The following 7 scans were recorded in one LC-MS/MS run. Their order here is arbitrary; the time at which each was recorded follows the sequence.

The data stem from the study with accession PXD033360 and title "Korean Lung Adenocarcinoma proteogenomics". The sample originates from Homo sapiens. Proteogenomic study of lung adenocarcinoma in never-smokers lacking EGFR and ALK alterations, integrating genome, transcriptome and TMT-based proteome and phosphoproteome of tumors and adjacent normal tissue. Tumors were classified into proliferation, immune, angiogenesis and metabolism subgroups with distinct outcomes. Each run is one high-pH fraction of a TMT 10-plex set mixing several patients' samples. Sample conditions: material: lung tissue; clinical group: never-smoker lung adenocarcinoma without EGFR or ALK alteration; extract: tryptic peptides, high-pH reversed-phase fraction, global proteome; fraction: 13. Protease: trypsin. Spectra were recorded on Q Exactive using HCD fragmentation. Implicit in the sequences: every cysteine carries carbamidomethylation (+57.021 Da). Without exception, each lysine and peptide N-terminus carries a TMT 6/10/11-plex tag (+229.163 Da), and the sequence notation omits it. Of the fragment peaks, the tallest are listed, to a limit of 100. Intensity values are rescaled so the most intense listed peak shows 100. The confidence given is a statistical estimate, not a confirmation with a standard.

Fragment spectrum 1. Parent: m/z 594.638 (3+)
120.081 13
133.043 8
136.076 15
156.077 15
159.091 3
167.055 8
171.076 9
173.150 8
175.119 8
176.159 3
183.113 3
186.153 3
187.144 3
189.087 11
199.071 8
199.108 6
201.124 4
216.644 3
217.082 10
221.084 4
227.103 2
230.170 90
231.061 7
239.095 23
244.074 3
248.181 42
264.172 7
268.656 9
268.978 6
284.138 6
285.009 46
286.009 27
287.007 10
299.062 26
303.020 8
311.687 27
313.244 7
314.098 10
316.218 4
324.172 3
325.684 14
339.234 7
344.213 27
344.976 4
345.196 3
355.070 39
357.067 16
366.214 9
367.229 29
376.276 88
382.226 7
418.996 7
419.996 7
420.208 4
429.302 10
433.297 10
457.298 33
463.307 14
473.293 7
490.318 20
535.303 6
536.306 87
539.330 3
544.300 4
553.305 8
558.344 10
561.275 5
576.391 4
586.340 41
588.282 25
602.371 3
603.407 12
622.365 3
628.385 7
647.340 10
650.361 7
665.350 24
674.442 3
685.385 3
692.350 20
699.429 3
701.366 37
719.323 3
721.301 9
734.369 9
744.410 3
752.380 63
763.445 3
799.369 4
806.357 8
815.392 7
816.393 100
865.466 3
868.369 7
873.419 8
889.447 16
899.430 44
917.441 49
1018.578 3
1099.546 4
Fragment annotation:
| m/z | ion |
|---|---|
| 133.043 | immonium C(cam) |
| 183.113 | int. LS-H2O |
| 189.087 | int. DT-CO |
| 199.071 | int. DT-H2O |
| 201.124 | int. LS |
| 217.082 | int. DT |
| 230.170 | whole tag |
| 231.061 | int. DD |
| 268.656 | y2++ |
| 316.218 | a1+ |
| 324.172 | y3-H2O++ |
| 344.213 | b1+ |
| 376.276 | y1+ |
| 429.302 | a2+ |
| 457.298 | b2+ |
| 536.306 | y2+ |
| 558.344 | a3+ |
| 586.340 | b3+ |
| 647.340 | y3-H2O+ |
| 665.350 | y3+ |
| 701.366 | b4+ |
| 734.369 | y4-H2O+ |
| 752.380 | y4+ |
| 799.369 | b5-NH3+ |
| 816.393 | b5+ |
| 865.466 | y5+ |
| 889.447 | a6+ |
| 899.430 | b6-H2O+ |
| 917.441 | b6+ |
| 1099.546 | b8-H2O+ |
Possible peptides: {"NLEDDTLSECK": "secure, 99%"}
Recorded at 127.4 min

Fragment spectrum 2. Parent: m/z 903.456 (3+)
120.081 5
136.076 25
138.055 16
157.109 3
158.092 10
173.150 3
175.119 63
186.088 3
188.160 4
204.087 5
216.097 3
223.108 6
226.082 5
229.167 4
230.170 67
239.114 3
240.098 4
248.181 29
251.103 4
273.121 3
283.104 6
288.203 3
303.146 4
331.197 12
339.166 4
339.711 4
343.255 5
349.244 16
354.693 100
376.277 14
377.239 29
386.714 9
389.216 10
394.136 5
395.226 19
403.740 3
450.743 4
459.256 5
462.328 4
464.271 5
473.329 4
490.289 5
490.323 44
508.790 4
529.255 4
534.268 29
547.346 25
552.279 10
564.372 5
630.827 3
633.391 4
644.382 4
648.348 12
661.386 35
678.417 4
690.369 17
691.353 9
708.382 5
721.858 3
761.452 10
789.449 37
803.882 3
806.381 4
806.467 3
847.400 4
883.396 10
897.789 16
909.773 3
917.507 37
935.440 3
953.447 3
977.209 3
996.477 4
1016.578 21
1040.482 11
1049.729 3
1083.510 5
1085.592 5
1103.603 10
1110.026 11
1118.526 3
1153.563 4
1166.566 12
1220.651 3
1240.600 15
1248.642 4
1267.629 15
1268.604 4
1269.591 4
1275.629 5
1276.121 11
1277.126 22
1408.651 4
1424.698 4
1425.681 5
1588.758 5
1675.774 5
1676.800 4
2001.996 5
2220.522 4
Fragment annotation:
| m/z | ion |
|---|---|
| 120.081 | immonium F |
| 136.076 | immonium Y |
| 157.109 | y1-H2O+ |
| 158.092 | y1-NH3+ |
| 175.119 | y1+ |
| 186.088 | int. GQ |
| 216.097 | int. QS |
| 223.108 | int. SY-CO |
| 230.170 | whole tag |
| 251.103 | int. SY |
| 273.121 | y2-NH3+ |
| 349.244 | a1+ |
| 354.693 | y5++ |
| 377.239 | b1+ |
| 389.216 | y3+ |
| 462.328 | a2+ |
| 490.323 | b2+ |
| 529.255 | y8++ |
| 534.268 | int. DYRV |
| 547.346 | b3+ |
| 633.391 | a4+ |
| 661.386 | b4+ |
| 690.369 | y5-H2O+ |
| 691.353 | y5-NH3+ |
| 708.382 | y5+ |
| 721.858 | y12++ |
| 761.452 | a5+ |
| 789.449 | b5+ |
| 806.381 | y6-NH3+ |
| 897.789 | p-NH3+++ |
| 917.507 | b6+ |
| 953.447 | y7-NH3+ |
| 1016.578 | b7+ |
| 1040.482 | y8-NH3+ |
| 1085.592 | b8-H2O+ |
| 1103.603 | b8+ |
| 1110.026 | y19++ |
| 1153.563 | y9-NH3+ |
| 1166.566 | y20++ |
| 1240.600 | y10-NH3+ |
| 1248.642 | b9-H2O+ |
| 1267.629 | b20++ |
| 1424.698 | y12-H2O+ |
| 1425.681 | y12-NH3+ |
| 1588.758 | y13-NH3+ |
| 1675.774 | y14-NH3+ |
Possible peptides: {"FLGNQQVSYGQSLSFDYRVDR": "secure, 99%"}
Recorded at 157.1 min

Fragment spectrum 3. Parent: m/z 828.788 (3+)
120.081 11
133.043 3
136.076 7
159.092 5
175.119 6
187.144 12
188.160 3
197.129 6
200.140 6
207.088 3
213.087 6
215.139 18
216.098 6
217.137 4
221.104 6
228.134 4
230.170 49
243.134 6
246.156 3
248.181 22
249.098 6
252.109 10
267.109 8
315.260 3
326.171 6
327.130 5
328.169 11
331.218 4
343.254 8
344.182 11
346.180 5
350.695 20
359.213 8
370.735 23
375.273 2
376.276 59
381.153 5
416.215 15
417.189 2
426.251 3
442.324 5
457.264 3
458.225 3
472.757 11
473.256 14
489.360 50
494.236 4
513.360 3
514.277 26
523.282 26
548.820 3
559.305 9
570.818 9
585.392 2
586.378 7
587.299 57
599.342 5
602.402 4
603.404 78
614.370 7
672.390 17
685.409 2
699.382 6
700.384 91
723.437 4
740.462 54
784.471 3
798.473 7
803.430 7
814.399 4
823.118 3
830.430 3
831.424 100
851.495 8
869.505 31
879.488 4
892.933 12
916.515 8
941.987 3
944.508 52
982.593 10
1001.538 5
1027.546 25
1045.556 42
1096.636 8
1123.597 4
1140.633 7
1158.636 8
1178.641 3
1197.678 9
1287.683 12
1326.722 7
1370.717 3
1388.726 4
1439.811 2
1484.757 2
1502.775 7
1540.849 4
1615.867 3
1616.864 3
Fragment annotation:
| m/z | ion |
|---|---|
| 187.144 | int. IT-CO |
| 197.129 | int. IT-H2O |
| 200.140 | int. NI-CO |
| 215.139 | int. IT |
| 216.098 | int. TN |
| 228.134 | int. NI |
| 230.170 | whole tag |
| 243.134 | int. LE |
| 249.098 | int. EH-H2O |
| 252.109 | int. HN |
| 267.109 | int. EH |
| 326.171 | int. TLE-H2O |
| 328.169 | int. MIT-H2O |
| 331.218 | a1+ |
| 344.182 | int. TLE |
| 346.180 | int. MIT |
| 359.213 | b1+ |
| 370.735 | y4++ |
| 376.276 | y1+ |
| 381.153 | int. EHN |
| 426.251 | y5-H2O++ |
| 457.264 | int. ITLE |
| 458.225 | int. LETN |
| 473.256 | b2+ |
| 489.360 | y2+ |
| 494.236 | int. NIEH |
| 548.820 | y7++ |
| 559.305 | a3+ |
| 585.392 | y3-H2O+ |
| 586.378 | y3-NH3+ |
| 587.299 | b3+ |
| 599.342 | y8++ |
| 603.404 | y3+ |
| 672.390 | a4+ |
| 700.384 | b4+ |
| 723.437 | y4-NH3+ |
| 740.462 | y4+ |
| 803.430 | a5+ |
| 814.399 | b5-NH3+ |
| 823.118 | p-NH3+++ |
| 831.424 | b5+ |
| 851.495 | y5-H2O+ |
| 869.505 | y5+ |
| 916.515 | a6+ |
| 944.508 | b6+ |
| 982.593 | y6+ |
| 1027.546 | b7-H2O+ |
| 1045.556 | b7+ |
| 1096.636 | y7+ |
| 1140.633 | b8-H2O+ |
| 1158.636 | b8+ |
| 1197.678 | y8+ |
| 1287.683 | b9+ |
| 1326.722 | y9+ |
| 1370.717 | b10-H2O+ |
| 1388.726 | b10+ |
| 1439.811 | y10+ |
| 1484.757 | b11-H2O+ |
| 1502.775 | b11+ |
| 1540.849 | y11+ |
| 1615.867 | b12+ |
| 1616.864 | b12+ isotope |
Possible peptides: {"ENNIMITLETNIEHNLK": "secure, 99%"}
Recorded at 170.8 min

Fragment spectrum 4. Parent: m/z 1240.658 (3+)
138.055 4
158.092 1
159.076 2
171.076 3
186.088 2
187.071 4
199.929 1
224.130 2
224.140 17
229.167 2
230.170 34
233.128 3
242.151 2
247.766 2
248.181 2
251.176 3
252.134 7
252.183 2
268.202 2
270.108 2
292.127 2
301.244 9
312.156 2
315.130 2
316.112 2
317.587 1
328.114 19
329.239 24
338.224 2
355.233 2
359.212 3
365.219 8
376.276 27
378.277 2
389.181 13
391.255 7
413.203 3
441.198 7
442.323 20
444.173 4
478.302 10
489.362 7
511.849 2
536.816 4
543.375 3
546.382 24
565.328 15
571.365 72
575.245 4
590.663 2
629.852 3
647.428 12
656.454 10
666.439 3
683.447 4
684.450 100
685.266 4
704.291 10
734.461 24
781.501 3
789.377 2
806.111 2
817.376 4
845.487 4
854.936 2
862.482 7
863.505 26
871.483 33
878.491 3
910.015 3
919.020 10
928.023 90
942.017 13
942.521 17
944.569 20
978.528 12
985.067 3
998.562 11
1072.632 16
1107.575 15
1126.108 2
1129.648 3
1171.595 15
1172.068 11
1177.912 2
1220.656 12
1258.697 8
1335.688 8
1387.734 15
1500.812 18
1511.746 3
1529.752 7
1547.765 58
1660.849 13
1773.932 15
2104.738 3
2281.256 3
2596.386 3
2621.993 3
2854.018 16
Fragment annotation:
| m/z | ion |
|---|---|
| 158.092 | int. QG-CO |
| 159.076 | int. TG |
| 186.088 | int. QG |
| 187.071 | int. GE |
| 230.170 | whole tag |
| 292.127 | int. YQ |
| 301.244 | a1+ |
| 315.130 | int. QGE |
| 316.112 | int. GEE |
| 328.114 | int. PDD |
| 329.239 | b1+ |
| 376.276 | y1+ |
| 389.181 | int. PYQ |
| 441.198 | int. LPDD |
| 442.323 | b2+ |
| 444.173 | int. QGEE |
| 489.362 | y2+ |
| 543.375 | a3+ |
| 546.382 | y3+ |
| 571.365 | b3+ |
| 575.245 | int. PYQGE |
| 647.428 | y4+ |
| 656.454 | a4+ |
| 666.439 | b4-H2O+ |
| 684.450 | b4+ |
| 685.266 | int. PDDIED |
| 704.291 | int. PYQGEE |
| 734.461 | y5+ |
| 781.501 | b5+ |
| 845.487 | y6-H2O+ |
| 863.505 | y6+ |
| 944.569 | b6+ |
| 978.528 | y7+ |
| 1072.632 | b7+ |
| 1107.575 | y8+ |
| 1129.648 | b8+ |
| 1220.656 | y9+ |
| 1258.697 | b9+ |
| 1335.688 | y10+ |
| 1387.734 | b10+ |
| 1500.812 | b11+ |
| 1529.752 | y12-H2O+ |
| 1547.765 | y12+ |
| 1660.849 | y13+ |
| 1773.932 | y14+ |
| 2596.386 | b21-NH3+ |
Possible peptides: {"VLELPYQGEELSM[+15.9949]VILLPDDIEDESTGLK": "secure, 99%"}
Recorded at 176.6 min

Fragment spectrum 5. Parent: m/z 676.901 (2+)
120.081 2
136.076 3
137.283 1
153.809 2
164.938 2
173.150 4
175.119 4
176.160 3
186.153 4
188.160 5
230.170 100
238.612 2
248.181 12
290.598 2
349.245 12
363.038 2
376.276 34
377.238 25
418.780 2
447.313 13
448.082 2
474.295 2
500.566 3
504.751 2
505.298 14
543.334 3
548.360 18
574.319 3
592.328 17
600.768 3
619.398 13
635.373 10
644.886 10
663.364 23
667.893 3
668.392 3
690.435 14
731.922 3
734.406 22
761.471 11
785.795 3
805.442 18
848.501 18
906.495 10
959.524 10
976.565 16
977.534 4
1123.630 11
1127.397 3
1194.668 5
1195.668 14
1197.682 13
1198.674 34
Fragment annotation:
| m/z | ion |
|---|---|
| 120.081 | immonium F |
| 230.170 | whole tag |
| 349.245 | a1+ |
| 376.276 | y1+ |
| 377.238 | b1+ |
| 447.313 | y2+ |
| 505.298 | b2+ |
| 548.360 | y3+ |
| 574.319 | b3-H2O+ |
| 592.328 | b3+ |
| 619.398 | y4+ |
| 635.373 | a4+ |
| 663.364 | b4+ |
| 667.893 | p-H2O++ |
| 668.392 | p-NH3++ |
| 690.435 | y5+ |
| 734.406 | b5+ |
| 761.471 | y6+ |
| 805.442 | b6+ |
| 848.501 | y7+ |
| 906.495 | b7+ |
| 959.524 | b8-H2O+ |
| 976.565 | y8+ |
| 977.534 | b8+ |
Possible peptides: {"FQSAAATAK": "secure, 99%"}
Recorded at 110.1 min

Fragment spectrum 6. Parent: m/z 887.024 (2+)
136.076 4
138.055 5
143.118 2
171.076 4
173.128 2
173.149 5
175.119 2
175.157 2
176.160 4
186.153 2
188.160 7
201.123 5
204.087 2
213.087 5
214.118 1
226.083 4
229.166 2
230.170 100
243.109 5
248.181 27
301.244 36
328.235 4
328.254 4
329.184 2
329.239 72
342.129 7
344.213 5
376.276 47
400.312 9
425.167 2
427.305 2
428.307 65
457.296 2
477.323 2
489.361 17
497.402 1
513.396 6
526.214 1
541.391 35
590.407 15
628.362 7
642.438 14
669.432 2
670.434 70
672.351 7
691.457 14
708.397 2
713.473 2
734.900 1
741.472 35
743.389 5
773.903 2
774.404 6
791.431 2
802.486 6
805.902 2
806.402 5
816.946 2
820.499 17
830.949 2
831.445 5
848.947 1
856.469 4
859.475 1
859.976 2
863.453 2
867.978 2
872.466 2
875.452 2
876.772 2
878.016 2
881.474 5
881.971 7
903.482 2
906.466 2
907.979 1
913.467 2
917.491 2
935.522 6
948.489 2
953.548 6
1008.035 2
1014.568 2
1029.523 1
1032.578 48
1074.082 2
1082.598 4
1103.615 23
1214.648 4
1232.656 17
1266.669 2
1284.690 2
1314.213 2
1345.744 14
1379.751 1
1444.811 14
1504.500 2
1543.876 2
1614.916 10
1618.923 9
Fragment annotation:
| m/z | ion |
|---|---|
| 213.087 | int. PD |
| 230.170 | whole tag |
| 301.244 | a1+ |
| 329.239 | b1+ |
| 342.129 | int. PDE |
| 376.276 | y1+ |
| 400.312 | a2+ |
| 428.307 | b2+ |
| 489.361 | y2+ |
| 513.396 | a3+ |
| 541.391 | b3+ |
| 590.407 | y3+ |
| 642.438 | a4+ |
| 670.434 | b4+ |
| 691.457 | y4+ |
| 713.473 | a5+ |
| 741.472 | b5+ |
| 802.486 | y5-H2O+ |
| 820.499 | y5+ |
| 878.016 | p-H2O++ |
| 935.522 | y6+ |
| 953.548 | b7+ |
| 1014.568 | y7-H2O+ |
| 1032.578 | y7+ |
| 1082.598 | b8+ |
| 1103.615 | y8+ |
| 1214.648 | y9-H2O+ |
| 1232.656 | y9+ |
| 1266.669 | b10-H2O+ |
| 1284.690 | b10+ |
| 1345.744 | y10+ |
| 1379.751 | b11-H2O+ |
| 1444.811 | y11+ |
Possible peptides: {"VVLEAPDETTLK": "secure, 99%"}
Recorded at 150.8 min

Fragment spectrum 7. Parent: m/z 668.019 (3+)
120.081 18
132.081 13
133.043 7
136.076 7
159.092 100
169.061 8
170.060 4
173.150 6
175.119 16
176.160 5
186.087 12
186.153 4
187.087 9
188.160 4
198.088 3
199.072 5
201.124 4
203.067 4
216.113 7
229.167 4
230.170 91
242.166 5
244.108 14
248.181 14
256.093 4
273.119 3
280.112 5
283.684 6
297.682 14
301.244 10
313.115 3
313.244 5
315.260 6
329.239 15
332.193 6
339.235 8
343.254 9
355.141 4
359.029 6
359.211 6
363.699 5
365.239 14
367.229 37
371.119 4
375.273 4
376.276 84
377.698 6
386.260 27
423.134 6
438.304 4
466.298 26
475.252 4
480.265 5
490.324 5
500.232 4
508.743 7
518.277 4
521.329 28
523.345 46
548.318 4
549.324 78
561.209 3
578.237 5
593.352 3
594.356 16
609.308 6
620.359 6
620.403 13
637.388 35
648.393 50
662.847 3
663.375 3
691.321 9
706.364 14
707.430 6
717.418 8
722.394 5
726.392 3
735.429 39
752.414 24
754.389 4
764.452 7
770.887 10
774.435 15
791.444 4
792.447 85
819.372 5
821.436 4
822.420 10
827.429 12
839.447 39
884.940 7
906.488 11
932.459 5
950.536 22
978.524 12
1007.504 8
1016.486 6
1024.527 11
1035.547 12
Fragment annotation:
| m/z | ion |
|---|---|
| 120.081 | immonium F |
| 136.076 | immonium Y |
| 159.092 | immonium W |
| 186.087 | int. GQ |
| 203.067 | int. SD |
| 216.113 | int. GW-CO |
| 230.170 | whole tag |
| 244.108 | int. GW |
| 273.119 | int. GQS |
| 301.244 | a1+ |
| 329.239 | b1+ |
| 376.276 | y1+ |
| 386.260 | b2+ |
| 475.252 | y6-H2O++ |
| 521.329 | a3+ |
| 523.345 | y2+ |
| 549.324 | b3+ |
| 620.359 | y3-NH3+ |
| 637.388 | y3+ |
| 648.393 | b4+ |
| 707.430 | a5+ |
| 717.418 | b5-H2O+ |
| 735.429 | b5+ |
| 752.414 | y4+ |
| 764.452 | a6+ |
| 774.435 | b6-H2O+ |
| 792.447 | b6+ |
| 821.436 | y5-H2O+ |
| 822.420 | y5-NH3+ |
| 839.447 | y5+ |
| 950.536 | a7+ |
| 978.524 | b7+ |
| 1007.504 | y7-NH3+ |
| 1024.527 | y7+ |
| 1035.547 | b8+ |
Possible peptides: {"VGYVSGWGQSDNFK": "secure, 99%"}
Recorded at 153.3 min